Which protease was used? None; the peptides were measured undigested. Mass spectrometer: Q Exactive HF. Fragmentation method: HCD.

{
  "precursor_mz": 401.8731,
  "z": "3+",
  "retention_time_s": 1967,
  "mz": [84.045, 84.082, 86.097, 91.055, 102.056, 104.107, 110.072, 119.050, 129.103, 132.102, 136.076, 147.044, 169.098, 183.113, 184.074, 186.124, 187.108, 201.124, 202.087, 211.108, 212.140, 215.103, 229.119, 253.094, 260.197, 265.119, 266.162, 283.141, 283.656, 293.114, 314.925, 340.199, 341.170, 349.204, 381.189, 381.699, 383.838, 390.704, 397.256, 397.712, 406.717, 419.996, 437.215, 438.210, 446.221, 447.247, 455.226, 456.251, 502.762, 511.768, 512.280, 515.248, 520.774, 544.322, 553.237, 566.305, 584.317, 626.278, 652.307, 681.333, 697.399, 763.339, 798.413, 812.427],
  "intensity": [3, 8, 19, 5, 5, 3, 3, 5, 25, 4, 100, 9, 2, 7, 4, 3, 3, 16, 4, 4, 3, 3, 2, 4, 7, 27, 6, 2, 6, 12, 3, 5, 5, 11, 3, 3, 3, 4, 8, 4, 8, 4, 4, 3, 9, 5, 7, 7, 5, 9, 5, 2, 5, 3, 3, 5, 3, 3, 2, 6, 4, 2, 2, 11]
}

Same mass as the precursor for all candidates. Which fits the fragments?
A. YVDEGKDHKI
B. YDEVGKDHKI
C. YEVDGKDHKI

Select C (YEVDGKDHKI). How many b and y ions does each candidate match? 7 for A, 7 for B and 11 for C.

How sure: very high
Ion assignments: 136.076 (immonium Y) | 265.119 (a2) | 86.097 (immonium L/I) | 201.124 (internal EV-CO) | 293.114 (b2) | 812.427 (y7) | 349.204 (y6^2) | 511.768 (y9-H2O^2) | 406.717 (y7^2) | 84.082 (immonium K-NH3) | 397.256 (y3) | 456.251 (y8^2) | 260.197 (y2) | 266.162 (internal HK) | 340.199 (y6-H2O^2) | 102.056 (immonium E) | 512.280 (y4) | 447.247 (y8-H2O^2) | 520.774 (y9^2) | 397.712 (y7-H2O^2) | 697.399 (y6) | 132.102 (y1) | 253.094 (internal DH) | 211.108 (internal EV-H2O) | 215.103 (internal VD) | 110.072 (immonium H) | 186.124 (internal GK) | 187.108 (internal VD-CO) | 381.189 (internal KDH) | 84.045 (immonium E-H2O) | 438.210 (internal GKDH) | 229.119 (internal EV)